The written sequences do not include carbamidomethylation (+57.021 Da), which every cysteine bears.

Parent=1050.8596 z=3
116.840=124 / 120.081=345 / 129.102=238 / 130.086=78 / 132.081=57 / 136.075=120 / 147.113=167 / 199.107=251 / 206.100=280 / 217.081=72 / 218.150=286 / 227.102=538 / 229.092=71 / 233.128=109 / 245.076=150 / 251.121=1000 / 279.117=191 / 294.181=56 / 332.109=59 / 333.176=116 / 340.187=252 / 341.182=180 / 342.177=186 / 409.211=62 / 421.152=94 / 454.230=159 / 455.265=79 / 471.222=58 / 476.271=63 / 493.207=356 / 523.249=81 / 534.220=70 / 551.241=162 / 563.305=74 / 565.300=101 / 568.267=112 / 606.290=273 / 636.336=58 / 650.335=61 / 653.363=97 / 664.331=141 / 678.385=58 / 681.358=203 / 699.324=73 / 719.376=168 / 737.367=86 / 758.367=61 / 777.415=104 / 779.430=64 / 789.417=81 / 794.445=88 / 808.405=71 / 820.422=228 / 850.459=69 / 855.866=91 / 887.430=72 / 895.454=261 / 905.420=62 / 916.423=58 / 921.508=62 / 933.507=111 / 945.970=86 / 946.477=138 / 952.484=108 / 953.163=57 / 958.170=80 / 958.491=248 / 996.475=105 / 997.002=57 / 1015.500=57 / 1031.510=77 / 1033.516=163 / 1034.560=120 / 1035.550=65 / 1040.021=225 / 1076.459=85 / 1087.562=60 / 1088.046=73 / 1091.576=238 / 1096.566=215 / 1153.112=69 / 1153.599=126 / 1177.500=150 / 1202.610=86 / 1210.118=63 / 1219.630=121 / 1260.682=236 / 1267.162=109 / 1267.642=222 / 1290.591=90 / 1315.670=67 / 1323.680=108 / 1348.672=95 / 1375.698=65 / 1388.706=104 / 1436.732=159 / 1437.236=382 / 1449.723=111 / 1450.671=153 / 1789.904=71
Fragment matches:
a2+: 251.12
int PE: 227.10
y26++ isotope: 1437.24
y4+: 493.21
immonium F: 120.08
y2+: 218.15
y5+: 606.29
y16++: 895.45
int PEL: 340.19
int TP: 199.11
y1-H2O+: 129.10
y10+: 1091.58
y7+: 820.42
y19++: 1040.02
y20++: 1096.57
int PELNNL: 681.36
b2+: 279.12
int LNN: 342.18
int PDK: 341.18
y6+: 719.38
y1+: 147.11
y26++: 1436.73
int PELN: 454.23
y17++ isotope: 946.48
y11+: 1219.63
y9+: 1034.56
y3+: 333.18
y8+: 933.51
y13+: 1449.72
y23++: 1267.16
y24++: 1323.68
y12+: 1348.67
y17++: 945.97
y11-NH3+: 1202.61
y14++: 789.42
y1-NH3+: 130.09
y19-NH3++: 1031.51
y20-NH3++: 1088.05
int NN: 229.09
y16+: 1789.90
y21++: 1153.11
y22++: 1210.12
y20-H2O++: 1087.56
int ELNN: 471.22
Proposed peptide: MFPELNNLLSTTPDKTEQGTLTLLCDAK
Confidence in the match: 99%
Modifications: only the fixed ones; Monoisotopic mass: 3149.5625 Da; Mass error: -1.7 ppm; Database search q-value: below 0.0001; Species: Mus musculus; Neutral mass: 3149.557 Da
Probably mixed in: FTDDTFDPELAATIGVDFK, 2+, precursor 1051.50. Ions: y2+ 294.18, y3+ 409.21, y5+ 565.30, y6+ 678.39, y7+ 779.43, y9+ 921.51, y12+ 1260.68

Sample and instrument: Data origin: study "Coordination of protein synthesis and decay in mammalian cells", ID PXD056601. Organism(s): Mus musculus. The digestion used trypsin. How were the spectra acquired? On Orbitrap Exploris 480, using HCD.